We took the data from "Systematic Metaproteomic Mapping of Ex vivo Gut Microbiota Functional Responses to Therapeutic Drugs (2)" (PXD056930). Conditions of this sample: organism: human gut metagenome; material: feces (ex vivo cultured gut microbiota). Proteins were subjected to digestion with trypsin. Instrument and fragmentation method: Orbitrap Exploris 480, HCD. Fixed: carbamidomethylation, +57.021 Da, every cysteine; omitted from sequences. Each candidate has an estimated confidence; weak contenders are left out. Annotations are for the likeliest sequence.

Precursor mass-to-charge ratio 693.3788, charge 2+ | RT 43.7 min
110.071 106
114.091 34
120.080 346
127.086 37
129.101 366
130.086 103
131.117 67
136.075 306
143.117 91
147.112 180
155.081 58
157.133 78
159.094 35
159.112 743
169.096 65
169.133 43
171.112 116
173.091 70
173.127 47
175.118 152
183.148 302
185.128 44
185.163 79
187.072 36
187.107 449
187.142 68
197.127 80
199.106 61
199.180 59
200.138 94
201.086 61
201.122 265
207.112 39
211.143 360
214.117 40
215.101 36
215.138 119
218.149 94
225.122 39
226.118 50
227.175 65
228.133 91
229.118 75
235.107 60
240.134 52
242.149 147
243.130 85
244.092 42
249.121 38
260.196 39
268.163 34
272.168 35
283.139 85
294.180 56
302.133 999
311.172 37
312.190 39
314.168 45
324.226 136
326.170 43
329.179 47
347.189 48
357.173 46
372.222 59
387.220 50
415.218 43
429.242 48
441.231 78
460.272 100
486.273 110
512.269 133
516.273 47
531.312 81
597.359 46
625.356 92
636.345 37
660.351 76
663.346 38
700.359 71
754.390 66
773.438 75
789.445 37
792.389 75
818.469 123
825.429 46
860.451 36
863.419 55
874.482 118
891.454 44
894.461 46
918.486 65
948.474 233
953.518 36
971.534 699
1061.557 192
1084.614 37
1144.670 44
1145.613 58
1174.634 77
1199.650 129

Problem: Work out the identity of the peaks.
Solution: 147.112 is y(1) +K | 218.149 is y(2) +A | 347.189 is y(3) +E | 460.272 is y(4) +L | 531.312 is y(5) +A | 660.351 is y(6) +E | 773.438 is y(7) +L | 387.220 is y(7)++ | 874.482 is y(8) +T | 971.534 is y(9) +P | 486.273 is y(9)++ | 1084.614 is y(10) +L | 1199.650 is y(11) +D | 187.107 is b(2) +SV | 302.133 is b(3) +D | 415.218 is b(4) +L | 512.269 is b(5) +P | 129.101 is y(1)-H2O | 130.086 is y(1)-NH3 | 200.138 is y(2)-H2O | 201.122 is y(2)-NH3 | 329.179 is y(3)-H2O | 953.518 is y(9)-H2O | 169.096 is b(2)-H2O | 159.112 is a(2) | 157.133 is internal AL-CO | 171.112 is internal PT-CO | 173.091 is internal EA-CO | 183.148 is internal LP-CO | 185.128 is internal AL | 187.142 is internal TL-CO | 197.127 is internal TL-H2O | 199.106 is internal PT | 201.086 is internal EA | 211.143 is internal LP | 215.101 is internal VD | 215.138 is internal TL | 225.122 is internal LE-H2O | 229.118 is internal DL | 243.130 is internal LE | 294.180 is internal LPT-H2O | 312.190 is internal LPT | 314.168 is internal LEA | 326.170 is internal DLP | 441.231 is internal PTLE | 625.356 is internal PTLEAL

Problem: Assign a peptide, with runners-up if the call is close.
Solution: SVDLPTLEALEAK
Certainty: 99%

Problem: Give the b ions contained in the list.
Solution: b2, b3, b4 and b5.